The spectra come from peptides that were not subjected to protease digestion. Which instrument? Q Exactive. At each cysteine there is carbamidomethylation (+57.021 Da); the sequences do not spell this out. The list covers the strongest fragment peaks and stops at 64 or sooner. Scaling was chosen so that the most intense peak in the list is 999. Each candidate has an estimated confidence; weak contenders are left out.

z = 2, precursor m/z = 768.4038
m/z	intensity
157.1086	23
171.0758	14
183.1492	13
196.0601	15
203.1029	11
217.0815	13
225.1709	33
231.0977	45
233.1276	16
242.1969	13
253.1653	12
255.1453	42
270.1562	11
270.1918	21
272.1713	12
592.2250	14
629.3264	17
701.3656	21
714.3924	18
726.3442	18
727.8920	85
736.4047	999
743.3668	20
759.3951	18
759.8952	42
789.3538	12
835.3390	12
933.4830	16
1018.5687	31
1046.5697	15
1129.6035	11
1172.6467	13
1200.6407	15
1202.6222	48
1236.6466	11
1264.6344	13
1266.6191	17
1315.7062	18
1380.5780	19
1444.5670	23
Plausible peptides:
1. RLPYTASSGLM(ox)APR (fairly high, 90%)
Mods: oxidation on M11 | Theoretical neutral mass: 1534.7926 Da | Precursor error: +0.3 ppm | Measured neutral mass: 1534.793 Da | Residues the ladder does not order: R1-L2, P3-G9, M11-A12, P13-R14
Annotated peaks:
y2 +PR: 272.1713
y12: 1266.6191
b2 +RL: 270.1918
b9: 933.4830
b10 +L: 1046.5697
b12 +M(ox)A: 1264.6344
y1-H2O: 157.1086
y2-NH3: 255.1453
y12-CH4SO: 1202.6222
y13-CH4SO: 1315.7062
b2-NH3: 253.1653
b11-CH4SO: 1129.6035
b12-CH4SO: 1200.6407
a2: 242.1969
a10: 1018.5687
a12: 1236.6466
p-CH4SO^2+: 736.4047
p-H2O^2+: 759.3951
p-NH3^2+: 759.8952